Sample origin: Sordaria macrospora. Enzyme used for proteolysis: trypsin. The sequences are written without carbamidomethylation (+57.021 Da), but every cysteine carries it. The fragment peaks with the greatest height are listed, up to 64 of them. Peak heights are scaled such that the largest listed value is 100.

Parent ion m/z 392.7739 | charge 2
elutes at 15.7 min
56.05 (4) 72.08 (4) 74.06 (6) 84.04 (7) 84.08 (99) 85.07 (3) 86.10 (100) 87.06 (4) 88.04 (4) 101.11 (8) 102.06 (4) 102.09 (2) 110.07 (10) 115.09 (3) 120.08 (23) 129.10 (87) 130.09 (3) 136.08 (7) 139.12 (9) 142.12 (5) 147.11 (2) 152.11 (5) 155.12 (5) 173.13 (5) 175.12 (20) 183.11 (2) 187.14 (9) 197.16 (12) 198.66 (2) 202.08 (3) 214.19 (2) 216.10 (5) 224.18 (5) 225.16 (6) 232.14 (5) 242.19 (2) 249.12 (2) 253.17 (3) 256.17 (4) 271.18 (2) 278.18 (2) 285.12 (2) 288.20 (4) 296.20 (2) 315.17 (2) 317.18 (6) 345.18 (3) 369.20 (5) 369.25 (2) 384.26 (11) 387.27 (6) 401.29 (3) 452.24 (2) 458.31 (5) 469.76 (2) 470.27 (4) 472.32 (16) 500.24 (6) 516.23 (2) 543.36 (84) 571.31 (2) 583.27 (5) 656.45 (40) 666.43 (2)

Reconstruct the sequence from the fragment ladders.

Since the precursor at m/z 392.7739 has charge 2+, its neutral mass is 783.533 Da.

In the y series, reading runs from the C-terminus and begins at water plus a proton (19.018):
y1 175.12: +156.10 = R
y2 288.20: +113.08 = L/I
y3 401.29: +113.09 = L/I
y4 472.32: +71.03 = A
y5 543.36: +71.04 = A
y6 656.45: +113.09 = L/I
From the last y ion to the intact peptide (MH+): 128.09 = K

Series: b; read from: N-terminus; start: a proton (1.007):
b2 242.19: +241.18 = perhaps K + L/I (order unknown)
b4 384.26: +142.07 = a mass that would fit A + A
From the end of the b ladder to the whole peptide (MH+, less water): 382.27 = a gap, left open

Record: peptide KLAALIR, matched; mass 783.533 Da, calculated. Caveat: nothing in these steps tells L from I.

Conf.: confident, 99%
Peak assignments:
- 84.08: immonium K-NH3
- 86.10: immonium L/I
- 101.11: a1
- 175.12: y1
- 214.19: a2
- 224.18: b2-H2O
- 225.16: b2-NH3
- 242.19: b2
- 256.17: int. LAA
- 271.18: y2-NH3
- 288.20: y2
- 296.20: b3-NH3
- 369.25: int. LAAL
- 384.26: b4
- 401.29: y3
- 472.32: y4
- 543.36: y5
- 656.45: y6